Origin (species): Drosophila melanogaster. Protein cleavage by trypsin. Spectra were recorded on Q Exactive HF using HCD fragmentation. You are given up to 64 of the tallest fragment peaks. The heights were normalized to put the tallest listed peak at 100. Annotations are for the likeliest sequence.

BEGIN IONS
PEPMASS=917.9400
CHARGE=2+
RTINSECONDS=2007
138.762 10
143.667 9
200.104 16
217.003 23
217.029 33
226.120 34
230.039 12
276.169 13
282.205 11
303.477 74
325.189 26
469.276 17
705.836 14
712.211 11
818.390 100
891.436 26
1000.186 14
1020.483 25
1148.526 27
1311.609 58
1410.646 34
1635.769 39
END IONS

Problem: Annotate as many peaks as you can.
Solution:
m/z 276.169: y2+ +TR
m/z 891.436: y7+
m/z 1020.483: y8+ +E
m/z 1148.526: y9+ +Q
m/z 1311.609: y10+ +Y
m/z 1410.646: y11+ +V
m/z 705.836: y11++
m/z 1635.769: y13+ +PQ
m/z 818.390: y13++
m/z 200.104: b2+ +AQ
m/z 226.120: internal-QP
m/z 325.189: internal-PQV

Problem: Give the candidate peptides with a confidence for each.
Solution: AQPQVYQEHYSVETR [99%]

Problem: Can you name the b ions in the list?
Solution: b2.

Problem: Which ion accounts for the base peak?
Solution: The ion at m/z 818.390 is y13++, corresponding to the last 13 residues (PQVYQEHYSVETR), charge 2+.

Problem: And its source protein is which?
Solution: Paxillin (Pax, Q9BPQ9), residues 79 to 93 (other genes whose proteins hold it: 1).